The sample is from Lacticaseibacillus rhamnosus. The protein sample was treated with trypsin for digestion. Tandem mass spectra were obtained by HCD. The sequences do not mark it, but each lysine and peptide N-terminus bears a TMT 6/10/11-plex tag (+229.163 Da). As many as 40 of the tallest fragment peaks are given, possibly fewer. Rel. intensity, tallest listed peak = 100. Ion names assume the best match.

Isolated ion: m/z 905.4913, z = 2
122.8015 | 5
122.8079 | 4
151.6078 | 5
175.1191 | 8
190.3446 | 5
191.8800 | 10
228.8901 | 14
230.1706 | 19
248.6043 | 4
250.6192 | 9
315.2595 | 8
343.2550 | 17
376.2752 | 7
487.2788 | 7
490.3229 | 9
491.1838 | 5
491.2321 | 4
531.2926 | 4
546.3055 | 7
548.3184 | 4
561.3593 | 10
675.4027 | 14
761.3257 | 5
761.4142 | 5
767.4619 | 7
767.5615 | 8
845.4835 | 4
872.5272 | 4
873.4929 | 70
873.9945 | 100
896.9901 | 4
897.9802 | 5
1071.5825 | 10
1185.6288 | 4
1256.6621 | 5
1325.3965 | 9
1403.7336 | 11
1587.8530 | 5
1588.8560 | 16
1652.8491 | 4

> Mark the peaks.
| m/z | ion |
|---|---|
| 175.12 | y1 +R |
| 548.32 | y4 +PIY |
| 343.26 | b1 +L |
| 490.32 | b2 +F |
| 561.36 | b3 +A |
| 675.40 | b4 +N |
| 531.29 | y4-NH3 |
| 845.48 | y7-CH4SO |
| 1071.58 | y9-CH4SO |
| 1185.63 | y10-CH4SO |
| 1256.66 | y11-CH4SO |
| 1403.73 | y12-CH4SO |
| 315.26 | a1 |
| 873.49 | precursor-CH4SO(2+) |
| 230.17 | whole tag |
| 873.99 | precursor-CH4SO(2+)+i |

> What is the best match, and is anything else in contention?
LFANPETIM[Oxidation]PIYR
Match probability: 99%

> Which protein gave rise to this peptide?
biotin--[biotin carboxyl-carrier protein] ligase (birA, A0A6N2XXM5), residues 185 to 197; number of other genes with the same peptide: 3.

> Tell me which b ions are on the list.
b1, b2, b3 and b4.

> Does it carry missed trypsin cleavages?
No missed cleavages.

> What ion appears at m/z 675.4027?
The identity of the m/z 675.4027 peak is b4: the first 4 residues (LFAN), charge 1+.